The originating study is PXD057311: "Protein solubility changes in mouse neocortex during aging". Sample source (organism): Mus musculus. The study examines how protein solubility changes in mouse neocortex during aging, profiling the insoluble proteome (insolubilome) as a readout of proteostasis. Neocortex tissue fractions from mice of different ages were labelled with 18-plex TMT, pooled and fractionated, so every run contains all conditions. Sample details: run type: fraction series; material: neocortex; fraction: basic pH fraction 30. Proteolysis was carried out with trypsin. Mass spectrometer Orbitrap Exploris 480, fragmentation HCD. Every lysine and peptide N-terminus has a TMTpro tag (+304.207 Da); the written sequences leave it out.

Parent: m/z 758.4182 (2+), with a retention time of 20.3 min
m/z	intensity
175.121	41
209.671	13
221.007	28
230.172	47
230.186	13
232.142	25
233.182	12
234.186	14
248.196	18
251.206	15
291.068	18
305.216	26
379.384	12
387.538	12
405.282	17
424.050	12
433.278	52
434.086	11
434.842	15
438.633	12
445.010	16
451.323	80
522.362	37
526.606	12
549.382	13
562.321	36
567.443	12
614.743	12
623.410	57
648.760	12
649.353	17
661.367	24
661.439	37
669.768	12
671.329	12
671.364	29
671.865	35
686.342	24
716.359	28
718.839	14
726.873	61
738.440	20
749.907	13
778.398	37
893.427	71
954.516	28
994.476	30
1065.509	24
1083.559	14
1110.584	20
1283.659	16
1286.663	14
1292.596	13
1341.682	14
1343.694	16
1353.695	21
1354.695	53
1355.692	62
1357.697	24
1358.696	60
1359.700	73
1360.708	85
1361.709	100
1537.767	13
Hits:
1. QESEDTAK 0.99
PTMs: only the fixed ones | Elemental formula: C51[13C]14H108N12[15N]4O24 | Theoretical neutral mass: 1514.8073 Da | Share of listed intensity explained: 31% | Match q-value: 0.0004 | From protein: Tyrosine-protein phosphatase non-receptor type 6 (Ptpn6, P29351) | Organism: Mus musculus | Precursor neutral mass: 1514.822 Da | Residues the ladder does not order: none
What each peak is:
175.121	41	none
209.671	13	none
221.007	28	none
230.172	47	none
230.186	13	none
232.142	25	none
233.182	12	none
234.186	14	none
248.196	18	none
251.206	15	none
291.068	18	none
305.216	26	cleaved tag
379.384	12	none
387.538	12	none
405.282	17	a1+
424.050	12	none
433.278	52	b1+
434.086	11	none
434.842	15	none
438.633	12	none
445.010	16	none
451.323	80	y1+
522.362	37	y2+
526.606	12	none
549.382	13	none
562.321	36	b2+
567.443	12	none
614.743	12	none
623.410	57	y3+
648.760	12	none
649.353	17	b3+
661.367	24	none
661.439	37	none
669.768	12	none
671.329	12	none
671.364	29	none
671.865	35	none
686.342	24	none
716.359	28	none
718.839	14	none
726.873	61	none
738.440	20	y4+
749.907	13	precursor-NH3++
778.398	37	b4+
893.427	71	b5+
954.516	28	y6+
994.476	30	b6+
1065.509	24	b7+
1083.559	14	y7+
1110.584	20	none
1283.659	16	none
1286.663	14	none
1292.596	13	none
1341.682	14	none
1343.694	16	none
1353.695	21	none
1354.695	53	none
1355.692	62	none
1357.697	24	none
1358.696	60	none
1359.700	73	none
1360.708	85	none
1361.709	100	none
1537.767	13	none